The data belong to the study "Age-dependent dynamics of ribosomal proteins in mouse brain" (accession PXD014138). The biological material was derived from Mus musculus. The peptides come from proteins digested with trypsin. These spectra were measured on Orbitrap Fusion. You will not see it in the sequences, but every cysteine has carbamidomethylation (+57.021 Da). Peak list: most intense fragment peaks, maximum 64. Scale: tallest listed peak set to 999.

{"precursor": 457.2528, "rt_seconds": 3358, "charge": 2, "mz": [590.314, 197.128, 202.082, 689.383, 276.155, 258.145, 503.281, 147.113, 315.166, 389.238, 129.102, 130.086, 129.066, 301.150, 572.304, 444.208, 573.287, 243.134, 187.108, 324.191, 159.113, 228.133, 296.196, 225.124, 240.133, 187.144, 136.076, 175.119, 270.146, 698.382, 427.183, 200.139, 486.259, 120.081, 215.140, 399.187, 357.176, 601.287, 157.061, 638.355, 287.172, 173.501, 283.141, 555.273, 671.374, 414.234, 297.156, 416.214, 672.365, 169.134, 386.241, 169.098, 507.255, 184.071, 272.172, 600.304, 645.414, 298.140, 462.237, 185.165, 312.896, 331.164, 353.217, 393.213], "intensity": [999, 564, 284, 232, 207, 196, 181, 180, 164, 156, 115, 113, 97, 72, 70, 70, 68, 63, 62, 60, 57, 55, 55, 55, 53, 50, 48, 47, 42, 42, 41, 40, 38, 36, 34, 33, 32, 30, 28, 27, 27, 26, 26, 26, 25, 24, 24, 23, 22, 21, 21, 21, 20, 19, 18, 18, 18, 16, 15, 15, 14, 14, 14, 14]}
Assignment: (pyro)-QIVSNLEK (possible); alternatively (pyro)-QLVSNLEK (possible)
Neutral mass: 912.491 Da
Explained peaks, taking the likeliest candidate: 129.102 -> y1-18, 130.086 -> y1-17, 147.113 -> y1, 159.113 -> internal-VS-28, 169.098 -> internal-VS-18, 184.071 -> internal-SN-18, 187.108 -> internal-VS, 197.128 -> a2, 200.139 -> internal-NL-28, 202.082 -> internal-SN, 215.140 -> internal-LE-28, 225.124 -> b2, 228.133 -> internal-NL, 243.134 -> internal-LE, 258.145 -> y2-18, 276.155 -> y2, 283.141 -> internal-VSN-18, 296.196 -> a3, 297.156 -> internal-SNL-18, 301.150 -> internal-VSN, 315.166 -> internal-SNL, 324.191 -> b3, 357.176 -> internal-NLE, 389.238 -> y3, 393.213 -> b4-18, 414.234 -> internal-IVSN, 444.208 -> internal-SNLE, 486.259 -> y4-17, 503.281 -> y4, 507.255 -> b5-18, 572.304 -> y5-18, 573.287 -> y5-17, 590.314 -> y5, 638.355 -> b6, 671.374 -> y6-18, 689.383 -> y6